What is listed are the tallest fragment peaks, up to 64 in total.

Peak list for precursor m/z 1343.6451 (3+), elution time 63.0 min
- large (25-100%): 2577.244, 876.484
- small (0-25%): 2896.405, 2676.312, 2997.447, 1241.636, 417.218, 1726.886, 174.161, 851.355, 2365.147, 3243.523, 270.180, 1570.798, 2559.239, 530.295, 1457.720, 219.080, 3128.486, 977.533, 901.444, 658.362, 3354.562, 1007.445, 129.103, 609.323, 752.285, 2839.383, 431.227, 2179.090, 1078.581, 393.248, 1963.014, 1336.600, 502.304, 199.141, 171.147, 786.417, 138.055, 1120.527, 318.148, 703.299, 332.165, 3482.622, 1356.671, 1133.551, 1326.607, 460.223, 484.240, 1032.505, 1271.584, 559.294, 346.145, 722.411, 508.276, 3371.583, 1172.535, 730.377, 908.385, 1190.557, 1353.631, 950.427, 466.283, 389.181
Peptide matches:
1. VVAM[Oxidation]LQQDMTGYVPDADSEHVGVITDYTTPGLTDFVK (0.99)
Formula: C177H274N42O61S2
Share of listed intensity explained: 84%
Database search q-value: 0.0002
Observed mass: 4027.913 Da
Fragment annotation: 129.103 y1-H2O+, 171.147 a2+, 199.141 b2+, 219.080 int. AM[Oxidation], 270.180 b3+, 318.148 int. VAM[Oxidation], 332.165 int. AM[Oxidation]L, 393.248 y3+, 417.218 b4+, 460.223 int. AM[Oxidation]LQ, 484.240 int. PGLTD, 502.304 a5+, 508.276 y4+, 530.295 b5+, 609.323 y5+, 658.362 b6+, 722.411 y6+, 786.417 b7+, 876.484 y8+, 901.444 b8+, 977.533 y9+, 1032.505 b9+, 1078.581 y10+, 1133.551 b10+, 1172.535 b11-H2O+, 1190.557 b11+, 1241.636 y11+, 1336.600 b12-NH3+, 1353.631 b12+, 1356.671 y12+, 1457.720 y13+, 1570.798 y14+, 1726.886 y16+, 1963.014 y18+, 2179.090 y20+, 2365.147 y22+, 2559.239 y24-H2O+, 2577.244 y24+, 2676.312 y25+, 2839.383 y26+, 2896.405 y27+, 2997.447 y28+, 3128.486 y29+, 3243.523 y30+, 3354.562 y31-NH3+, 3371.583 y31+, 3482.622 y32-NH3+

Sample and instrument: Proteolytic enzyme: trypsin.